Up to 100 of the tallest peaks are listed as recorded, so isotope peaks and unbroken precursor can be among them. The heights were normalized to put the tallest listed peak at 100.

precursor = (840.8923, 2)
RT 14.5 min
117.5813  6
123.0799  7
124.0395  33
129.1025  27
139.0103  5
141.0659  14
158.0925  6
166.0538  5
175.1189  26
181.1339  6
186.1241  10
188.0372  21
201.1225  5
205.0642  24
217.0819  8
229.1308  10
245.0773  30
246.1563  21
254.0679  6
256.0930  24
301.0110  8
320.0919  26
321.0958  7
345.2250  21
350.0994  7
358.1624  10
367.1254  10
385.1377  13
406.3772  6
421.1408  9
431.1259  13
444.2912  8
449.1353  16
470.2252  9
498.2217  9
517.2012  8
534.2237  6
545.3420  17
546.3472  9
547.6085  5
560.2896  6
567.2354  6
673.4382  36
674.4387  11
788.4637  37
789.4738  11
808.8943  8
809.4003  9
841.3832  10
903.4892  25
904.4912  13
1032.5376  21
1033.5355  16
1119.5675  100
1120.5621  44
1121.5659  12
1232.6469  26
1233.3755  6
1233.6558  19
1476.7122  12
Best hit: GM(ox)DELSEDDKTVVAR
ID confidence: 99%
Mods: oxidation on M2; Elemental formula: C67H113N19O29S; Calculated monoisotopic mass: 1679.7672 Da; Mass error: +1.7 ppm; Intensity explained: 78%; Cleavages seen: 13 of 14; Measured neutral mass: 1679.770 Da; Cleavage: one end was not made by the enzyme; Order not fixed by the main ion series: G1-M2
Ion assignments:
ion	m/z
y1	175.12
y2	246.16
y3	345.23
y4	444.29
y5	545.34
y6	673.44
y7	788.46
y8	903.49
y9	1032.54
y10	1119.57
y10²⁺	560.29
y11	1232.65
y13	1476.71
b2	205.06
b3	320.09
b4	449.14
y1-NH3	158.09
y2-NH3	229.13
b2-CH4SO	141.07
b3-CH4SO	256.09
b4-CH4SO	385.14
b4-H2O	431.13
b5-CH4SO	498.22
a4	421.14
prec-CH4SO²⁺	808.89
int. LS	201.12
int. SE	217.08
int. DE	245.08
int. DEL	358.16
b3 M+1	321.10
y5 M+1	546.35
y6 M+1	674.44
y7 M+1	789.47
prec-CH4SO²⁺ M+1	809.40
y8 M+1	904.49
y9 M+1	1033.54
y10 M+1	1120.56
y10 M+2	1121.57
y11 M+1	1233.66

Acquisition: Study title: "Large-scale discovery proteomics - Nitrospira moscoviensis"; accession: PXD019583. Taxonomy: Nitrospira moscoviensis. The sample: strain: M-1; genome: NZ_CP011801.1; material: cells; medium: NOB mineral salts medium with nitrite; setting: membrane bioreactor, steady state; extract: membrane protein fraction (DDM solubilised). The peptides result from digestion with chymotrypsin. The mass spectrometer was Q Exactive.